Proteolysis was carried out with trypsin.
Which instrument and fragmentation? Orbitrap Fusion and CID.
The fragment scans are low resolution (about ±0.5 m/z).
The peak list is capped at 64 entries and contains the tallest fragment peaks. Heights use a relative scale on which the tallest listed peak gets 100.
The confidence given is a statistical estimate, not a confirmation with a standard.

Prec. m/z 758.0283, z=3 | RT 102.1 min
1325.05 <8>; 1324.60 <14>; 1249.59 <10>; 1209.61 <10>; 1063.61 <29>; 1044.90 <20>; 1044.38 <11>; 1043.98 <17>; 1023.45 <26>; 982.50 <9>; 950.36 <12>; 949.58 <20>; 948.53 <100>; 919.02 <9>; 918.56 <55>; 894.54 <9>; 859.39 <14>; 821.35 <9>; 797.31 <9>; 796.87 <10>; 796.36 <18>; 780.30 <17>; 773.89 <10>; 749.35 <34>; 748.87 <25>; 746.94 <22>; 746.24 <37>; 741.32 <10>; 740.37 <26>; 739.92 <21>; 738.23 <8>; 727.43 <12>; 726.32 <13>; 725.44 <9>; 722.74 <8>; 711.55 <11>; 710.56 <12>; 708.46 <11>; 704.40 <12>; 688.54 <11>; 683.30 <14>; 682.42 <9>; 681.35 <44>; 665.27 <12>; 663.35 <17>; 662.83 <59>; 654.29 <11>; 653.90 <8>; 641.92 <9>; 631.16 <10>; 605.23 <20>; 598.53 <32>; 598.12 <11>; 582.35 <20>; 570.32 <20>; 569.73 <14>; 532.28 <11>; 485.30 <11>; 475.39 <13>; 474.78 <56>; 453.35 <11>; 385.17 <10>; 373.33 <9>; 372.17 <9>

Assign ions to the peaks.
y3	453.35
y4	582.35
y5	681.35
y6	780.30
y8	948.53
y8++	474.78
y9	1063.61
y9++	532.28
y10	1249.59
y12++	725.44
y13++	773.89
y18++	1043.98
b4	372.17
b7	726.32
b9	894.54
b10	1023.45
b11	1209.61
b11++	605.23
b12	1324.60
b12++	662.83
b14++	746.94
b15++	796.36
y5 13C	682.42
y8 13C	949.58

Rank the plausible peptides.
- NAEGRPTPAEWDPAVVEMFR (prob. 99%)

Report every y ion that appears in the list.
y3, y4, y5, y6, y8, y9, y10, y12, y13 and y18.

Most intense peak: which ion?
The signal at m/z 948.53 corresponds to y8, namely the last 8 residues (PAVVEMFR), charge 1+.